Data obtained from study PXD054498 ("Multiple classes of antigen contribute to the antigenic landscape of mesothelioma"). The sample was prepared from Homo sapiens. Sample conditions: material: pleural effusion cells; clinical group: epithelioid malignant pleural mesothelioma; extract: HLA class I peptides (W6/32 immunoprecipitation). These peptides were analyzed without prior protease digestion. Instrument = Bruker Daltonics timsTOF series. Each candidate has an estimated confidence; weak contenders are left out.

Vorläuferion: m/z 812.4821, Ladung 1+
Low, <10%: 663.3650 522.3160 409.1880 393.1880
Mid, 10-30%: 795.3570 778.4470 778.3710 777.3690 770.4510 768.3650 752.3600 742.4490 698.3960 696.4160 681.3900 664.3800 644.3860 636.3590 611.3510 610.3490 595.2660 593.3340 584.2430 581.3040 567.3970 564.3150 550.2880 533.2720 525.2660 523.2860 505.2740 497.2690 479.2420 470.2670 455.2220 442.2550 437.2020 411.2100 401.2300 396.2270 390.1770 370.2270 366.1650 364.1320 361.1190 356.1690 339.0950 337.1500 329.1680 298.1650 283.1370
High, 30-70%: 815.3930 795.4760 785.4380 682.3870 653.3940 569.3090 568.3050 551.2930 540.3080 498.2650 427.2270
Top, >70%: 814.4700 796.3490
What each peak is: y7 644.3860 | b6 455.2220 | b7 568.3050 | b8 681.3900 | b6-H2O 437.2020 | b7-H2O 550.2880 | b8-H2O 663.3650 | a6 427.2270 | a7 540.3080 | a8 653.3940 | parent-NH3 795.4760
Interpretation: APAGGTLLL (prob. 90%)
PTMs: none
Theoretical neutral mass: 811.4804 Da
Cleavages seen: 4 of 8
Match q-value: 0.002
From protein: Transmembrane protein 256 (TMEM256, Q8N2U0)
Position in protein: 97-105